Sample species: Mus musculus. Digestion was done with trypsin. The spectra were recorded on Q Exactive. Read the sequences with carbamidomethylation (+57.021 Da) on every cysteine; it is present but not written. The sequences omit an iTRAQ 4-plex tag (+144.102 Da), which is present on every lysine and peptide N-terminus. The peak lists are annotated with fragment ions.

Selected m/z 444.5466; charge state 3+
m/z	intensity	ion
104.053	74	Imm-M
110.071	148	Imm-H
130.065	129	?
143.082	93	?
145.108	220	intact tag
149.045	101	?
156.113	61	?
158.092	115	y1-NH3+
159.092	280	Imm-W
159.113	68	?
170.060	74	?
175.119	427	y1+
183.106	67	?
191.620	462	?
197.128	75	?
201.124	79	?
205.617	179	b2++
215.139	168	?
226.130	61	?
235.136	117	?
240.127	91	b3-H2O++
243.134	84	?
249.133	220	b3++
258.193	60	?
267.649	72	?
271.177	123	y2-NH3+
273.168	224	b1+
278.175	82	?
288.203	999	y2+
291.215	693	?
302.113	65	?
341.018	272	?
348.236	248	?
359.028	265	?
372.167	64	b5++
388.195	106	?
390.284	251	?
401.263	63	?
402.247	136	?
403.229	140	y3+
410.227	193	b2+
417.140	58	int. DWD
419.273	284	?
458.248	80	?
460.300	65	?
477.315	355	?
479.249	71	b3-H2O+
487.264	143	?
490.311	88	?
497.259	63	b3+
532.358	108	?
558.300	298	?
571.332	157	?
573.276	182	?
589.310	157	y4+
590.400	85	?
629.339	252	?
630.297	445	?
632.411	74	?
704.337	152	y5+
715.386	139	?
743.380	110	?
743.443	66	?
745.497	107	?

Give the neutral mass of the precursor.
1330.618 Da [(m/z − 1.00728) × 3].

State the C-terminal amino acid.
R, that is, arginine.

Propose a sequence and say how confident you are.
QHSMDWDLR
Assignment confidence: 0.99

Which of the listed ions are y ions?
y1, y2, y3, y4 and y5.

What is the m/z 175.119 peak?
The peak at m/z 175.119 is assigned to y1+, which represents the last residue (R), charge 1+.

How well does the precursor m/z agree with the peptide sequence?
Calculated m/z 444.5476 implies an error of -2.3 ppm.